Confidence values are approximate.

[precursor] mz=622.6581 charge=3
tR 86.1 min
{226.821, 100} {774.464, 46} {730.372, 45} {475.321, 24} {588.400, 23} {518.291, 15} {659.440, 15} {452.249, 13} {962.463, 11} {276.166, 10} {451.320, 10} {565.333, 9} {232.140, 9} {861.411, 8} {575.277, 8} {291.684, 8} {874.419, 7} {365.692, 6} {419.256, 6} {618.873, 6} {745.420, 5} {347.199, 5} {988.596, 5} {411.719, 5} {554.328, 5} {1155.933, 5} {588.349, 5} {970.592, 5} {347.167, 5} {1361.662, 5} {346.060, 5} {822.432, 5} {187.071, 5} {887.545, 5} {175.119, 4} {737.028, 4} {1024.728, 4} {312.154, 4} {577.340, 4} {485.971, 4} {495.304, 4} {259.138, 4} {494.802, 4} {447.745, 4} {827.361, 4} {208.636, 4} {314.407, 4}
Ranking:
1. (tmtpro)-M(ox)LQEAVDALLDN(deam)GR: 0.90
Elemental formula: C72[13C]7H133N19[15N]2O28S
Theoretical neutral mass: 1864.9525 Da
Intensity explained: 12%
Cleavages seen: 8 of 13
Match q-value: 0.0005
Protein: DNA-directed RNA polymerase subunit beta' (rpoC, Q6MJ10)
Protein's organism: Bdellovibrio bacteriovorus
Neutral mass: 1864.952 Da
Residues the ladder does not order: Q3-E4, A5-V6, D7-L9, L10-D11
Peak labels: 452.249 = b1; 565.333 = b2; 232.140 = y2; 575.277 = y5; 874.419 = y8; 347.167 = y3; 822.432 = b4; 175.119 = y1

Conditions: Digestion enzyme: trypsin. Instrument = Orbitrap Fusion Lumos.